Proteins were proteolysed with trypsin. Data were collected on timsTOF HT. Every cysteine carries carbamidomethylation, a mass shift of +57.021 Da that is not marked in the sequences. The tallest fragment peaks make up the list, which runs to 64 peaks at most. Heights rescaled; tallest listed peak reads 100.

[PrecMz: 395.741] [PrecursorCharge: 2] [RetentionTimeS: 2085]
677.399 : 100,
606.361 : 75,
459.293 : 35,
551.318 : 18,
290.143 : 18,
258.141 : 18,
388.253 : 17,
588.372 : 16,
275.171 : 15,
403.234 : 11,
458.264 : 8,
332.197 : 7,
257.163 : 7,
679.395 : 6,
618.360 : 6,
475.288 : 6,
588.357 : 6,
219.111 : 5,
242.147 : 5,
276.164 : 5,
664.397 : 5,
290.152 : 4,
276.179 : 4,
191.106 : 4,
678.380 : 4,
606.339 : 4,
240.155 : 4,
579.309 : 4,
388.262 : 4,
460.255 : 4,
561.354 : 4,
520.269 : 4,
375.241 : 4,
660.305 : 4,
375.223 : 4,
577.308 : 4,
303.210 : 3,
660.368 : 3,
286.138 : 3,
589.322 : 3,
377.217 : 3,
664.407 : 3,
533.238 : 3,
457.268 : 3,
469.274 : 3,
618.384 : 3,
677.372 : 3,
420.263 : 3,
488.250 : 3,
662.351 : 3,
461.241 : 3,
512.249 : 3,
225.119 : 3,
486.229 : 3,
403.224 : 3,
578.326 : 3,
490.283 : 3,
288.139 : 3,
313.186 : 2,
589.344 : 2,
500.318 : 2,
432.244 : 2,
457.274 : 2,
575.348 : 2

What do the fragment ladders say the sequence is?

The neutral mass calculated from the precursor m/z 395.741 and charge 2+ is 789.467 Da.

y ladder (C-terminus first), start = water + proton (19.018):
y2 275.171: +256.153 = a gap that could be K + Q
y3 388.253: +113.082 = L/I
y4 459.293: +71.040 = A
y5 606.361: +147.068 = F
y6 677.399: +71.038 = A
From the last y ion up to MH+: 113.08 = L/I

b series | from N-terminus | start H+ (1.007):
b 332.197: +331.190 = a gap of unknown composition
b 403.234: +71.037 = A
The whole peptide (MH+ - H2O) lies 369.23 above the last b ion, matching a gap of unknown composition

Together the steps give LAFAL(256.153 Da), with each open stretch written as its mass. L = Leu or Ile.

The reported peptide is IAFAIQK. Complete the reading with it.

- QK: calculated 256.154, observed 256.153
The peptide's calculated mass is 789.475 Da.

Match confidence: 99%
Peak identities:
- y2, 275.171
- y3, 388.253
- y4, 459.293
- y5, 606.361
- y6, 677.399
- b3, 332.197
- b4, 403.234
- y2-H2O, 257.163
- y6-NH3, 660.368
- a4, 375.241
- internal-AF, 219.111
- internal-AFA, 290.152
- internal-AIQ, 313.186
- internal-FAIQ, 460.255